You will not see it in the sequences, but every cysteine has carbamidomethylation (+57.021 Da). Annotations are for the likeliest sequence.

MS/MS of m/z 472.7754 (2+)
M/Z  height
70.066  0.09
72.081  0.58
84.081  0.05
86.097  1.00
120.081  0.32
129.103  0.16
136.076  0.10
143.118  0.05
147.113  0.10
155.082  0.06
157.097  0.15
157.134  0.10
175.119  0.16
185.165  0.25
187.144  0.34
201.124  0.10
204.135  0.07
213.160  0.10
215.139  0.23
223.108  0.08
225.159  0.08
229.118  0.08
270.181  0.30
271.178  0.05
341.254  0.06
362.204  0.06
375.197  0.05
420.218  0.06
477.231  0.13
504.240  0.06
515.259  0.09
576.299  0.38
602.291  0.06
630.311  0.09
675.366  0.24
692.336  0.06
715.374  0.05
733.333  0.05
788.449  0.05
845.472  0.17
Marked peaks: imm. V = 72.081; imm. K-17 = 84.081; imm. L/I = 86.097; a2 = 129.103; y1 = 147.113; b2 = 157.097; internal LV-28 = 185.165; internal LV = 213.160; b3 = 270.181; y3 = 362.204; y4 = 477.231; y5 = 576.299; y6 = 675.366; y7 = 788.449; y8 = 845.472
Top hit: VGLVVDQSK
ID confidence: 99%
Runners-up: -
PTMs: none | Elemental formula: C41H73N11O14 | Theoretical neutral mass: 943.5338 Da | Bonds covered: 7 of 8 | Protein's organism: Psylliodes chrysocephalus | Neutral mass: 943.536 Da | Residues whose order the peaks leave open: Q7-S8

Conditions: The sample originates from Psylliodes chrysocephalus. Conditions of this sample: material: whole body, adult females (pool of 4). Proteolytic enzyme: trypsin. Instrument: Q Exactive, HCD.